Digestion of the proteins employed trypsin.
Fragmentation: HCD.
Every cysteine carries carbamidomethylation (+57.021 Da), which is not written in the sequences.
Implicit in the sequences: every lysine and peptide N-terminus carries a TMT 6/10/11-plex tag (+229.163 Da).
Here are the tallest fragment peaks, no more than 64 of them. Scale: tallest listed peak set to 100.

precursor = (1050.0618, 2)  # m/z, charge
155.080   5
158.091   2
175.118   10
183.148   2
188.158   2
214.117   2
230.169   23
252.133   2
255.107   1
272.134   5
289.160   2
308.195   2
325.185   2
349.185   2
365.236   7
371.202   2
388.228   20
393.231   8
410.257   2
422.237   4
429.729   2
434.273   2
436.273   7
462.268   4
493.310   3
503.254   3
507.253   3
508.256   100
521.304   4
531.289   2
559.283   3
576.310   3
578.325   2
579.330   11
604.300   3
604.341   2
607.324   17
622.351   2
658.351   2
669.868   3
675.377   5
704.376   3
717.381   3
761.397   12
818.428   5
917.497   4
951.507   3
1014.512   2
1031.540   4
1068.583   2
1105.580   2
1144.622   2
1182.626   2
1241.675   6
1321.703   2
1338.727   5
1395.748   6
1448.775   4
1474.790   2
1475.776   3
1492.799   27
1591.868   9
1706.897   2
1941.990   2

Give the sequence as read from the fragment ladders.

A neutral mass of 2098.109 Da follows from the precursor at m/z 1050.0618 with charge 2+.

y ladder from the C-terminus, baseline water + proton = 19.018:
y1 175.118: +156.100 = R
y2 289.160: +114.042 = N
y3 388.228: +99.068 = V
y4 503.254: +115.026 = D
y5 604.300: +101.046 = T
y6 717.381: +113.081 = L/I
y7 818.428: +101.047 = T
y8 917.497: +99.069 = V
y9 1031.540: +114.043 = N
y10 1144.622: +113.082 = L/I
y11 1241.675: +97.053 = P
y12 1338.727: +97.052 = P
y13 1395.748: +57.021 = G
y14 1492.799: +97.051 = P
y15 1591.868: +99.069 = V
y16 1706.897: +115.029 = D
Delta (MH+ - last y): 392.22 = Y with the terminal +229.16

The b series is read from the N-terminus and starts from a proton (1.007):
b1 393.231: +392.224 = Y with the terminal +229.16
b2 508.256: +115.025 = D
b3 607.324: +99.068 = V
b4 704.376: +97.052 = P
b5 761.397: +57.021 = G
b? 1068.583: +307.186 = a gap of unknown composition
b? 1182.626: +114.043 = N

The matching sequence is YDVPGPPLNVTITDVNR, which has a calculated mass of 2098.126 Da. Note that the steps do not separate L from I.

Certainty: firm, 99%
Fragment ions:
ion	m/z
internal PG	155.080
y1-NH3	158.091
y1	175.118
internal NV	214.117
tag ion	230.169
internal PGP	252.133
y2-NH3	272.134
y2	289.160
internal PPL	308.195
internal PLN	325.185
internal PGPP	349.185
a1	365.236
y3-NH3	371.202
y3	388.228
b1	393.231
internal PPLN	422.237
internal PGPPL	462.268
y4	503.254
b2	508.256
internal PPLNV	521.304
internal PGPPLN	576.310
a3	579.330
y5	604.300
b3	607.324
internal PPLNVT	622.351
y12²⁺	669.868
b4	704.376
y6	717.381
b5	761.397
y7	818.428
y8	917.497
y9-NH3	1014.512
y9	1031.540
b8	1068.583
y10	1144.622
b9	1182.626
y11	1241.675
y12-NH3	1321.703
y12	1338.727
y13	1395.748
y14-H2O	1474.790
y14-NH3	1475.776
y14	1492.799
y15	1591.868
y16	1706.897